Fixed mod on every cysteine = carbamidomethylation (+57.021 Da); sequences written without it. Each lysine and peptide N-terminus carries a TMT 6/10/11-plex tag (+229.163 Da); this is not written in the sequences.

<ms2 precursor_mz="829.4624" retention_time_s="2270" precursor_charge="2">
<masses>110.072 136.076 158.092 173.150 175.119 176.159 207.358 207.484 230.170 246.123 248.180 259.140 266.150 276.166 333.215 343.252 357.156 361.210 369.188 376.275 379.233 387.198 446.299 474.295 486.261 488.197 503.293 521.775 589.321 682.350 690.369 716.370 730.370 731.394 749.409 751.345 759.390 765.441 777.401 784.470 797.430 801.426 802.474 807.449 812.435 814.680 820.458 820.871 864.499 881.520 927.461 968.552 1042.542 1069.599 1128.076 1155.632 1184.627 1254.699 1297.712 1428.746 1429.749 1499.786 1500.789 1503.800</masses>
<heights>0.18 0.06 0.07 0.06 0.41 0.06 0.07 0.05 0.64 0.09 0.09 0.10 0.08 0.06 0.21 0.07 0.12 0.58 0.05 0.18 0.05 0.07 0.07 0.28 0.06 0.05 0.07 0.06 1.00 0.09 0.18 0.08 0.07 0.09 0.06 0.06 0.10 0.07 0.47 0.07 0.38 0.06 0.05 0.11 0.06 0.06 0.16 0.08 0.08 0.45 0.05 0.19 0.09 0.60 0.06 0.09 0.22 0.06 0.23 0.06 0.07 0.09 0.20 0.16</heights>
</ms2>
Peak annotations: b3 589.321 | tag ion 230.170 | y10 1069.599 | b1 361.210 | b5 777.401 | y8 881.520 | y1 175.119 | b2 474.295 | y12 1297.712 | y11 1184.627 | a1 333.215 | y9 968.552 | b4 690.369 | precursor-H2O++ 820.458 | b5-H2O 759.390 | y2-NH3 259.140 | b8 1042.542 | b9 1155.632 | y8-NH3 864.499 | int PPA 266.150 | y7 784.470 | y3-NH3 387.198 | a2 446.299 | y1-NH3 158.092 | y4 503.293 | y2 276.166 | b10 1254.699 | a5 749.409 | int PPAI 379.233
Best match: MLDTSPPAIVQTR 0.99
Modified residues: only the fixed ones
Chemical formula: C69[13C]4H125N18[15N]O22S
Calculated monoisotopic mass: 1656.9072 Da
Share of listed intensity explained: 68%
Backbone bonds with an ion: 11 of 12
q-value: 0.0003

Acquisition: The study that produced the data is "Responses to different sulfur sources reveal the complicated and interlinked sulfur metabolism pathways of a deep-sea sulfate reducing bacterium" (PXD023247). Sample source (organism): Oceanidesulfovibrio marinus. A sulfate-reducing bacterium isolated from deep-sea cold seep sediment was grown in sulfate-reducing medium with different added sulfur sources (sulfate, thiosulfate, sulfite, sulfide) or incubated in situ at a cold seep versus the laboratory, and its proteome was compared by TMT-labelled quantitative proteomics. The runs are high-pH reverse-phase fractions of a pooled TMT-labelled peptide mixture. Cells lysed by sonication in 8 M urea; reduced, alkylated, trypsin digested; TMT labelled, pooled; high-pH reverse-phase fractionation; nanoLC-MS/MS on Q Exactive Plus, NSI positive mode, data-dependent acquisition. Experimental condition: run type: fraction series; strain: CS1; material: cells. The digestion used trypsin. Instrument: Q Exactive Plus (fragmentation by HCD).